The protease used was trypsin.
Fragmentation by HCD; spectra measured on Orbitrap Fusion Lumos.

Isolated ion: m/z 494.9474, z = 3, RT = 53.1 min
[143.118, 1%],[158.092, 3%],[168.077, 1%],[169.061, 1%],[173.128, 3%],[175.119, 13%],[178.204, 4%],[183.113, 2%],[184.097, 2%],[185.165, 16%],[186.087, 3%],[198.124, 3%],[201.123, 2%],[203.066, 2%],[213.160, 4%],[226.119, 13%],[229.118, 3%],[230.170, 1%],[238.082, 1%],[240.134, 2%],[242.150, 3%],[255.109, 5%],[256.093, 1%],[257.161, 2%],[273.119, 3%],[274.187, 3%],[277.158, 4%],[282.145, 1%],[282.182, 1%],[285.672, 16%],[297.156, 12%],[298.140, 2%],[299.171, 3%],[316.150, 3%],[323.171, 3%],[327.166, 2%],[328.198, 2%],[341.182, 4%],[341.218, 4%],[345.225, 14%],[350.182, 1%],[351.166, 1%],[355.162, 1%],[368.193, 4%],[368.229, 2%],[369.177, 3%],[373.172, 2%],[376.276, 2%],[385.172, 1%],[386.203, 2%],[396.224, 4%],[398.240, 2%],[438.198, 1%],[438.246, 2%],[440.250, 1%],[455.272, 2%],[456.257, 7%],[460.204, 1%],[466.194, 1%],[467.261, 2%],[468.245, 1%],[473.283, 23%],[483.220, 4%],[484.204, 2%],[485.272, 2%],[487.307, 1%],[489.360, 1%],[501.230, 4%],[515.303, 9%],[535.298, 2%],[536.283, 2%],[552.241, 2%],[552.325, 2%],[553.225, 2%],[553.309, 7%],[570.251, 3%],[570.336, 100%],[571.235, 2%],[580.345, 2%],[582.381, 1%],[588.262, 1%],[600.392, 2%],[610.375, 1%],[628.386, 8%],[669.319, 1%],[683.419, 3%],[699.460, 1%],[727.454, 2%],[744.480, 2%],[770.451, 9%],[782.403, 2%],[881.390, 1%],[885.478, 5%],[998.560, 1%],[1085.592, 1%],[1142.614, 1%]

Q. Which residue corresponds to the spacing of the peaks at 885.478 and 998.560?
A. A residue mass of 113.084, that of leucine or isoleucine (L/I), matches the observed gap of 113.082.

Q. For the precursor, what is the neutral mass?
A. Evaluating 3 × (m/z − 1.00728) gives 1481.820 Da.

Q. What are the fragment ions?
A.
175.119 y1 +R
274.187 y2 +V
345.225 y3 +A
473.283 y4 +Q
570.336 y5 +P
285.672 y5 2+
683.419 y6 +L
770.451 y7 +S
885.478 y8 +D
998.560 y9 +L
1085.592 y10 +S
1142.614 y11 +G
213.160 b2 +VI
341.218 b3 +Q
398.240 b4 +G
485.272 b5 +S
158.092 y1-NH3
257.161 y2-NH3
328.198 y3-NH3
455.272 y4-H2O
456.257 y4-NH3
553.309 y5-NH3
277.158 y5-NH3 2+
467.261 b5-H2O
468.245 b5-NH3
580.345 b6-H2O
782.403 b8-H2O
185.165 a2
173.128 internal SL-CO
183.113 internal SL-H2O
186.087 internal QG
198.124 internal PQ-CO
201.123 internal SL
203.066 internal DS
226.119 internal PQ
229.118 internal LD
242.150 internal IQ
255.109 internal QGS-H2O
273.119 internal QGS
297.156 internal PQA
298.140 internal SLD-H2O
299.171 internal IQG
316.150 internal SLD
373.172 internal GSLD
386.203 internal IQGS
396.224 internal PQAV

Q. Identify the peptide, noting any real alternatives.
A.
1. VIQGSLDSLPQAVR, 0.99

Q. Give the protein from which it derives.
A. Phosphoenolpyruvate carboxykinase, cytosolic [GTP] (Pck1, Q9Z2V4), residues 15 to 28.

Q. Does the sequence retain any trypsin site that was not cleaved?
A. The peptide contains none.

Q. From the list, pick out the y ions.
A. y1, y2, y3, y4, y5, y6, y7, y8, y9, y10 and y11.

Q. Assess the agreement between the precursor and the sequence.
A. From the calculated m/z, 494.9473, an error of +0.1 ppm follows.